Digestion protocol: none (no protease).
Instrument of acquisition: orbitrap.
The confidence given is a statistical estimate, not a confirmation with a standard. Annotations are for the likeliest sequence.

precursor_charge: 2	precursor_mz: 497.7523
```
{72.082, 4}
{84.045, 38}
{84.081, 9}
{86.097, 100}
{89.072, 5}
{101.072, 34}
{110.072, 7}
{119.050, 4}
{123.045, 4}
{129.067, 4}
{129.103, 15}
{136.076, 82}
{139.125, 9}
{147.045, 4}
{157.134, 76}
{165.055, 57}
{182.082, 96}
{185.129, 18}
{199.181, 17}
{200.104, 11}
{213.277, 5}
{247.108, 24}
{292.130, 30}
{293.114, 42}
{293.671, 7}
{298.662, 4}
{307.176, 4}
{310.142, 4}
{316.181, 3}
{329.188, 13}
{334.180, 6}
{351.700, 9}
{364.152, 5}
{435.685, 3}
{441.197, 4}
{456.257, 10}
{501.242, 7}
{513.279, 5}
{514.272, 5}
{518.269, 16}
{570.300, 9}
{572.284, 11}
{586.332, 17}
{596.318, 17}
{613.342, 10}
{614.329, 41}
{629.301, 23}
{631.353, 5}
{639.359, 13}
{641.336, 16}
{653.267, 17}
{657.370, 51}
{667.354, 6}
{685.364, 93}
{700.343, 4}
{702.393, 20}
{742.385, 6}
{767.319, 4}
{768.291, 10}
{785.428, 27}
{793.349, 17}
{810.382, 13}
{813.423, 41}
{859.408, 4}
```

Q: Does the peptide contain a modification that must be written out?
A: No, none to report.

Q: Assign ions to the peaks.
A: 84.045 imm Q-NH3; 86.097 imm L/I; 101.072 imm Q; 136.076 imm Y; 157.134 a(2); 182.082 y(1); 185.129 b(2); 200.104 int. AQ; 292.130 y(2)-H2O; 293.114 y(2)-NH3; 298.662 b(6)-H2O++; 310.142 y(2); 334.180 b(7)-H2O++; 364.152 y(3)-NH3; 456.257 b(4); 513.279 b(5); 586.332 a(6); 596.318 b(6)-H2O; 614.329 b(6); 657.370 a(7); 667.354 b(7)-H2O; 685.364 b(7); 785.428 a(8); 793.349 y(7)-NH3; 810.382 y(7); 813.423 b(8)

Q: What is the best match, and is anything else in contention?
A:
1. ALDRGTAQY	0.99

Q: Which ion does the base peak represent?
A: m/z 86.097: imm L/I, the immonium ion of leucine or isoleucine.

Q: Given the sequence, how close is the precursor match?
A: Error in ppm: +2.1 (calculated m/z 497.7513).

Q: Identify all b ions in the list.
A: b2, b4, b5, b6, b7 and b8.

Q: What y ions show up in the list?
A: y1, y2 and y7.